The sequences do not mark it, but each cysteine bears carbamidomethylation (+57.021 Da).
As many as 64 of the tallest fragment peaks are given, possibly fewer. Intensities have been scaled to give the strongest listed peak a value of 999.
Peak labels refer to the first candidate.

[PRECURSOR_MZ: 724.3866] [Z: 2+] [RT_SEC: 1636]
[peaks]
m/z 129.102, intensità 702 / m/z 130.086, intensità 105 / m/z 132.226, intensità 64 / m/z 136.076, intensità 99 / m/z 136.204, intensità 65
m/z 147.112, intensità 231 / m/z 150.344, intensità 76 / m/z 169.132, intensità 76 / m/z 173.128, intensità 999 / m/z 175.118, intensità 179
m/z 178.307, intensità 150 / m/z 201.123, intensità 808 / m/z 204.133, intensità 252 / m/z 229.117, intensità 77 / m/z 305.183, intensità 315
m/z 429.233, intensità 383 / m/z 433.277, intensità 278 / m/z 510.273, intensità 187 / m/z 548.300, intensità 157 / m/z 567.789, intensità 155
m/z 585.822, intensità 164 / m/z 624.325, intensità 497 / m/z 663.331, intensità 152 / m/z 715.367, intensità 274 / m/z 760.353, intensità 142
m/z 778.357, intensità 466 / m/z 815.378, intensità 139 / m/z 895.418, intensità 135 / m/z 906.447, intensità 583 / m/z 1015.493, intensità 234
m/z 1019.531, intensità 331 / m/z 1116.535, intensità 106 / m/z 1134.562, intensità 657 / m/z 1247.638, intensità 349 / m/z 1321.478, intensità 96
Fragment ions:
y1 +K 147.112
y2 +G 204.133
y3 +T 305.183
y4 +K 433.277
y5 +D 548.300
y6 +D 663.331
y7 +D 778.357
y8 +K 906.447
y9 +L 1019.531
y9++ 510.273
y10 +D 1134.562
y10++ 567.789
y11 +I 1247.638
y11++ 624.325
b2 +SI 201.123
b4 +ID 429.233
b9 1015.493
y1-H2O 129.102
y1-NH3 130.086
y7-H2O 760.353
y10-H2O 1116.535
a2 173.128
parent-H2O++ 715.367
int. ID 229.117
Putative peptide: SIIDLKDDDKTGK
Confidence: 0.99
Chemical formula: C61H106N16O24; Calculated monoisotopic mass: 1446.7566 Da; Intensity explained: 87%; Backbone bonds with an ion: 11 of 12; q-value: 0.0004; Measured neutral mass: 1446.759 Da

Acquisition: For digestion, trypsin was used. Recorded on Orbitrap Fusion Lumos.